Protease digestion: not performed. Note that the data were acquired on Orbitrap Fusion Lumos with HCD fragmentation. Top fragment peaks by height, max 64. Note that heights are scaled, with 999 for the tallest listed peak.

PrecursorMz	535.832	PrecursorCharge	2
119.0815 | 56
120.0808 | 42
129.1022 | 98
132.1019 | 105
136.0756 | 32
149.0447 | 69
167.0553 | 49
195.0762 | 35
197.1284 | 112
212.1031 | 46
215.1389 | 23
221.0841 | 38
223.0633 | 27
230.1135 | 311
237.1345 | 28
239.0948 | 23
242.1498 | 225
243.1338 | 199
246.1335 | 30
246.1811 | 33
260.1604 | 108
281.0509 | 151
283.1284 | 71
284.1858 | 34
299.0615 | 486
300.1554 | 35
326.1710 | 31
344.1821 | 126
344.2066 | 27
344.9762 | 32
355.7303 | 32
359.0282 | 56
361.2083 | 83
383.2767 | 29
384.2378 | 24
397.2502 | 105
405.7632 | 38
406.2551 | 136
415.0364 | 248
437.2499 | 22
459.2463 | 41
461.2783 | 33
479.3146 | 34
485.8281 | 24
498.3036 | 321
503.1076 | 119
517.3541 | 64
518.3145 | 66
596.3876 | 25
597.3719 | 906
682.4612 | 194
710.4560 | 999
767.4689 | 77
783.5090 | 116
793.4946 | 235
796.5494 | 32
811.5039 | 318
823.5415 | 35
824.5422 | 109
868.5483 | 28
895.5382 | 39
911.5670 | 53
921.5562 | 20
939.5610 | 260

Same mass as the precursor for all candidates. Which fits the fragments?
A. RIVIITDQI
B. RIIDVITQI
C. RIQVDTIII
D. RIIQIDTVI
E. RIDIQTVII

Choice B, RIIDVITQI. In terms of matched b and y ions, the counts are 5 for A, 11 for B, 2 for C, 3 for D and 3 for E.

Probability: 0.99
Interpreted peaks: [(710.4560, "b6"), (597.3719, "b5"), (498.3036, "b4"), (811.5039, "b7"), (230.1135, "int TQ"), (939.5610, "b8"), (793.4946, "b7-H2O"), (242.1498, "y2-H2O"), (243.1338, "y2-NH3"), (682.4612, "a6"), (406.2551, "b7++"), (344.1821, "y3-NH3"), (783.5090, "a7"), (197.1284, "int IT-H2O"), (260.1604, "y2"), (397.2502, "b7-H2O++"), (132.1019, "y1"), (361.2083, "y3"), (911.5670, "a8"), (212.1031, "int TQ-H2O"), (461.2783, "b8-H2O++"), (355.7303, "b6++"), (383.2767, "b3"), (215.1389, "int IT"), (921.5562, "b8-H2O")]